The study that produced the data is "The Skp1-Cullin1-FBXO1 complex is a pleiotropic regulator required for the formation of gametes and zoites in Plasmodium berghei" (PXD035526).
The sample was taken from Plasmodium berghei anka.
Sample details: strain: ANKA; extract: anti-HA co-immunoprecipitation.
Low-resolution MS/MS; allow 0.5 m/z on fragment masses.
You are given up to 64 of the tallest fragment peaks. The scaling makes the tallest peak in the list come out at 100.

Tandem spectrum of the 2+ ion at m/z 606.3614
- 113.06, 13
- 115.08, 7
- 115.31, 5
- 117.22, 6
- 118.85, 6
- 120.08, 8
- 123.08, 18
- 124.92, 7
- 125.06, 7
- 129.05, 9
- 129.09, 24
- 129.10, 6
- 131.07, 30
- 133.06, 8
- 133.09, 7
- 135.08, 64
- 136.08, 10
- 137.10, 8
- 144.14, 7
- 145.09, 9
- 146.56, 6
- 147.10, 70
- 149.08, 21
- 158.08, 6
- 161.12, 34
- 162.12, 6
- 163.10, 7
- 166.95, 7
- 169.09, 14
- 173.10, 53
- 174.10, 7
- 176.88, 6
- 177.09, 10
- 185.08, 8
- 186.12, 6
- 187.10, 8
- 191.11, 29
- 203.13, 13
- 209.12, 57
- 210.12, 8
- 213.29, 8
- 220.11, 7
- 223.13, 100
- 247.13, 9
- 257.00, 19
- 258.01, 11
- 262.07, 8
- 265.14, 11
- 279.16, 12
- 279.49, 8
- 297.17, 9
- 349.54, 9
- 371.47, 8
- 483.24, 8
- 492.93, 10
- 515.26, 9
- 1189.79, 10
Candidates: no peptide assigned
Precursor neutral mass: 1210.708 Da